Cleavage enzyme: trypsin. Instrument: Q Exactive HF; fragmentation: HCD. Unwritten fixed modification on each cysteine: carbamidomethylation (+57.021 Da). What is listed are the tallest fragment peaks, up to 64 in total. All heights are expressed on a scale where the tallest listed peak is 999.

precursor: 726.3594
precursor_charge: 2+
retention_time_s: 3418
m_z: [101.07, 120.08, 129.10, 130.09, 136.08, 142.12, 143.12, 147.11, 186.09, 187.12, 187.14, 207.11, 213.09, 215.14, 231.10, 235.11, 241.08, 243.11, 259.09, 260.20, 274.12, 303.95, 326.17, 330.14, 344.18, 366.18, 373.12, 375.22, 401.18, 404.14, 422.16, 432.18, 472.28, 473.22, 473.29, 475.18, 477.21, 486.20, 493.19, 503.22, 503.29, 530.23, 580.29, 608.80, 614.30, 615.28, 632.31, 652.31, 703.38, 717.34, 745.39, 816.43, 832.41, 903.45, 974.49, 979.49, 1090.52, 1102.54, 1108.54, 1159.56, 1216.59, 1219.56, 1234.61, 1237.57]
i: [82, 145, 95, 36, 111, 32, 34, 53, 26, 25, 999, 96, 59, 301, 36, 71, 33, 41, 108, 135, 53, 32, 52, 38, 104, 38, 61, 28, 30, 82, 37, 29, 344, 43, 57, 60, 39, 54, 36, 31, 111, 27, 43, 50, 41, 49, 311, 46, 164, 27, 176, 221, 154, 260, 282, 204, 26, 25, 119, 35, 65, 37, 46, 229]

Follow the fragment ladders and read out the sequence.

Precursor m/z = 726.3594, charge = 2+, neutral mass = 1450.704 Da.

y-ion ladder, read starting at the C-terminus, from H2O plus a proton (19.018):
y1 147.11: +128.09 = K
y2 260.20: +113.09 = L/I
y3 375.22: +115.02 = D
y4 472.28: +97.06 = P
y5 632.31: +160.03 = C(+57.02)
y6 745.39: +113.08 = L/I
y7 816.43: +71.04 = A
y8 979.49: +163.06 = Y
y9 1108.54: +129.05 = E
y10 1237.57: +129.03 = E
From: last y ion; to: whole peptide (MH+); difference: 214.14 = perhaps L/I + T (order unknown)

b ladder (N-terminus first), start = proton (1.007):
b2 215.14: +214.13 = perhaps L/I + T (order unknown)
b3 344.18: +129.04 = E
b4 473.22: +129.04 = E

Sequence with mass gaps: [gap 214.13]EEYALCPDLK. L stands for leucine or isoleucine, which have the same mass.

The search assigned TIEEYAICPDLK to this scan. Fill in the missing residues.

214.13: TI, 214.132 by calculation
Peptide mass: 1450.701 Da (calculated).

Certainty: 99%
Assigned peaks: {"129.10": "y1-H2O+", "130.09": "y1-NH3+", "136.08": "imm Y", "147.11": "y1+", "187.14": "a2+", "207.11": "YA-CO internal", "213.09": "PD internal", "215.14": "b2+", "231.10": "EE-CO internal", "235.11": "YA internal", "241.08": "EE-H2O internal", "259.09": "EE internal", "260.20": "y2+", "274.12": "IC internal", "326.17": "b3-H2O+", "344.18": "b3+", "373.12": "CPD internal", "375.22": "y3+", "404.14": "EEY-H2O internal", "422.16": "EEY internal", "472.28": "y4+", "473.22": "b4+", "486.20": "ICPD internal", "493.19": "EEYA internal", "614.30": "y5-H2O+", "615.28": "y5-NH3+", "632.31": "y5+", "745.39": "y6+", "816.43": "y7+", "979.49": "y8+", "1090.52": "y9-H2O+", "1108.54": "y9+", "1219.56": "y10-H2O+", "1237.57": "y10+"}